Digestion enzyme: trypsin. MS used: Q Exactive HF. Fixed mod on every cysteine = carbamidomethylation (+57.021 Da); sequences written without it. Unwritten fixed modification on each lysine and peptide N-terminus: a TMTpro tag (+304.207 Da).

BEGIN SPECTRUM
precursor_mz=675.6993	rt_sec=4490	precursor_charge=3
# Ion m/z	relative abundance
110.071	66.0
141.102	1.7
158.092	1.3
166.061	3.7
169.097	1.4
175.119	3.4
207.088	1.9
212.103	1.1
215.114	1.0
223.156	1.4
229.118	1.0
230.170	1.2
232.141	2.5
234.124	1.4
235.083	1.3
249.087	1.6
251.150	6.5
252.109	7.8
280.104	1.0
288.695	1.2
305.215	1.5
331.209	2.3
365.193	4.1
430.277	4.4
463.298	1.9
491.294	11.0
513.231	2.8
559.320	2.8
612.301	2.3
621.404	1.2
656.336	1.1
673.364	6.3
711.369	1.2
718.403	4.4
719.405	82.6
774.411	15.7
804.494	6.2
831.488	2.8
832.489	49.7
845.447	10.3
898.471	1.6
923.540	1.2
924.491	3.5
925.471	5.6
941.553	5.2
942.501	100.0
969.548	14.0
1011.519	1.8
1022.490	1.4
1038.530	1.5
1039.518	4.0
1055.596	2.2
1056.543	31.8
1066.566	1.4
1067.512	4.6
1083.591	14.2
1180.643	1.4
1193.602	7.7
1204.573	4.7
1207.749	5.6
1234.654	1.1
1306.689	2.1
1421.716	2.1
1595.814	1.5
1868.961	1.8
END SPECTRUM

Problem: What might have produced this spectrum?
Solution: WIDIHNPATNEVVGR - 0.99

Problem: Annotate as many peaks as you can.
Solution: y1 at 175.12, y2 at 232.14, y3 at 331.21, y4 at 430.28, y5 at 559.32, y6 at 673.36, y7 at 774.41, y8 at 845.45, y9 at 942.50, y10 at 1056.54, y11 at 1193.60, y12 at 1306.69, y13 at 1421.72, b1 at 491.29, b3 at 719.41, b4 at 832.49, b5 at 969.55, b6 at 1083.59, b7 at 1180.64, b11 at 1595.81, y1-17 at 158.09, y2-17 at 215.11, y6-17 at 656.34, y9-18 at 924.49, y9-17 at 925.47, y10-18 at 1038.53, y10-17 at 1039.52, b6-17 at 1066.57, b8-17 at 1234.65, a1 at 463.30, a4 at 804.49, a5 at 941.55, a6 at 1055.60, int PA-28 at 141.10, int PA at 169.10, int NP at 212.10, int IH-28 at 223.16, int ID at 229.12, int IH at 251.15, int HN at 252.11, int IHN at 365.19, int PATNE at 513.23, int PATNEV at 612.30, immonium H at 110.07, whole tag at 305.22

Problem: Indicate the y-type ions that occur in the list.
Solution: y1, y2, y3, y4, y5, y6, y7, y8, y9, y10, y11, y12 and y13.

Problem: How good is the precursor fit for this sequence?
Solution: m/z (calc) = 675.6994; error = -0.2 ppm.

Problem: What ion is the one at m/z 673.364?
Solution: The ion at m/z 673.364 is y6, corresponding to the last 6 residues (NEVVGR), charge 1+.

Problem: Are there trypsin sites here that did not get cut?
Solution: The peptide contains none.